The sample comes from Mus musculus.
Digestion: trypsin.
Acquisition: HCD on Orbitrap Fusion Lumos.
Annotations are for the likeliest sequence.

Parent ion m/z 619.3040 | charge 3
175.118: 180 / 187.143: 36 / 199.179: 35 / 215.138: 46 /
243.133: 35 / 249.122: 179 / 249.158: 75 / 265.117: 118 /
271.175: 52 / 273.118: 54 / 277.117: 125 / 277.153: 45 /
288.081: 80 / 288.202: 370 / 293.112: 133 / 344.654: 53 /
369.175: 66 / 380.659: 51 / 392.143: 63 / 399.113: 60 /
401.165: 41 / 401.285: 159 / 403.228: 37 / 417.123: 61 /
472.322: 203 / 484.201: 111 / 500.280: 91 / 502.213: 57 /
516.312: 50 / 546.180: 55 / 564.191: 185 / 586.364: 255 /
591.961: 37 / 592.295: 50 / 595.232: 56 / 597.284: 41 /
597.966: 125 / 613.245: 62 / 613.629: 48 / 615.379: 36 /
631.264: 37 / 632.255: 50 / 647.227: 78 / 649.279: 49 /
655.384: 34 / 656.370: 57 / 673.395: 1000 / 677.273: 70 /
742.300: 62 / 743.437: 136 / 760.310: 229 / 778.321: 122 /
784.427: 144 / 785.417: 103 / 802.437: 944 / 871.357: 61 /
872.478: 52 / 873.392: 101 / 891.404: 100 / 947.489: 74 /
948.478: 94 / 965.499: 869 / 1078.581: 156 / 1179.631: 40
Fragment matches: y1 175.12 | LT-CO internal 187.14 | LT internal 215.14 | a2 249.12 | LY-CO internal 249.16 | YQ(+0.98)-CO internal 265.12 | y2-NH3 271.18 | SNA internal 273.12 | b2 277.12 | LY internal 277.15 | DGD internal 288.08 | y2 288.20 | YQ(+0.98) internal 293.11 | b3 392.14 | DGDL internal 401.17 | y3 401.29 | EDGD internal 417.12 | y4 472.32 | b5-H2O 546.18 | b5 564.19 | y5 586.36 | precursor-NH3+++ 613.63 | a6 649.28 | y6-H2O 655.38 | y6-NH3 656.37 | y6 673.40 | b6 677.27 | b7-H2O 760.31 | b7 778.32 | y7-H2O 784.43 | y7-NH3 785.42 | y7 802.44 | b8-H2O 873.39 | b8 891.40 | y8-H2O 947.49 | y8-NH3 948.48 | y8 965.50 | y9 1078.58 | y10 1179.63
Assignment: FEDGDLTLYQ(+0.98)SNAILR
P(correct): 0.99
Competing matches: none close
Chemical formula: C82H126N20O29 | Calculated monoisotopic mass: 1854.9000 Da | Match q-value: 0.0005 | Observed mass: 1854.890 Da | Order not shown by the fragments: F1-E2, G4-D5